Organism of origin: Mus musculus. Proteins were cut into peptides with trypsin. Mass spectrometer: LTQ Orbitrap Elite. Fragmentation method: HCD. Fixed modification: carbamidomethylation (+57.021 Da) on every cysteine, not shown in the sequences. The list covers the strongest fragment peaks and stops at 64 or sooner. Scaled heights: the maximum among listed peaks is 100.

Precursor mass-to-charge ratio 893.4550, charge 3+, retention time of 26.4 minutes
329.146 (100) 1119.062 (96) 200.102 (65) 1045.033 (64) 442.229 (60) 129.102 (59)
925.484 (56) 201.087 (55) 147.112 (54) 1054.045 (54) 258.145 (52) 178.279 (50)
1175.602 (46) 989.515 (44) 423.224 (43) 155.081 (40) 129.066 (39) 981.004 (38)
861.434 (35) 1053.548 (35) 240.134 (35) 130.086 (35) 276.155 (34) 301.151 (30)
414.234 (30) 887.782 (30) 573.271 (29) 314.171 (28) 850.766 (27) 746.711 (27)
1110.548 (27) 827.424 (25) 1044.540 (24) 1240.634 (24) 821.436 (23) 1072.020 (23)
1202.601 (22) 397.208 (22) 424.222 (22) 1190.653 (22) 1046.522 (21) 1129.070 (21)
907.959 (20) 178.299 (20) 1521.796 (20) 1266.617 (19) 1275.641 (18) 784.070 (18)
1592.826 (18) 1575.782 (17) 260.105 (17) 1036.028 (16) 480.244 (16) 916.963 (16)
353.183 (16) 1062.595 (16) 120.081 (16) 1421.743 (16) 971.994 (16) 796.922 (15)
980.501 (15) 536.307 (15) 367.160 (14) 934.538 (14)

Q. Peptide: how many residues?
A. A total of 23 residues.

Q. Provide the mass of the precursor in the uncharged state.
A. Multiplying (m/z − 1.00728) by 3 gives a neutral mass of 2677.343 Da.

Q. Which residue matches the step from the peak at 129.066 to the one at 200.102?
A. A residue mass of 71.037, that of alanine (A), matches the observed gap of 71.036.

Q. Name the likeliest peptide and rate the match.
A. GAAELMQQKEATTEQQLRELFEK, 99%

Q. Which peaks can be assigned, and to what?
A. 147.112 is y1; 276.155 is y2; 423.224 is y3; 536.307 is y4; 934.538 is y7; 1062.595 is y8; 1190.653 is y9; 1521.796 is y12; 1592.826 is y13; 796.922 is y13(2+); 861.434 is y14(2+); 925.484 is y15(2+); 989.515 is y16(2+); 1053.548 is y17(2+); 1119.062 is y18(2+); 1175.602 is y19(2+); 1275.641 is y21(2+); 850.766 is y21(3+); 129.066 is b2; 200.102 is b3; 329.146 is b4; 442.229 is b5; 573.271 is b6; 1072.020 is b19(2+); 1266.617 is b22(2+); 129.102 is y1-18; 130.086 is y1-17; 258.145 is y2-18; 1575.782 is y13-17; 916.963 is y15-17(2+); 980.501 is y16-18(2+); 981.004 is y16-17(2+); 1044.540 is y17-18(2+); 1045.033 is y17-17(2+); 1110.548 is y18-17(2+); 424.222 is b5-18; 301.151 is a4; 414.234 is a5; 887.782 is prec-17(3+); 201.087 is internal AE; 260.105 is internal MQ; 314.171 is internal AEL; 120.081 is immonium F; 1054.045 is y17(2+)+i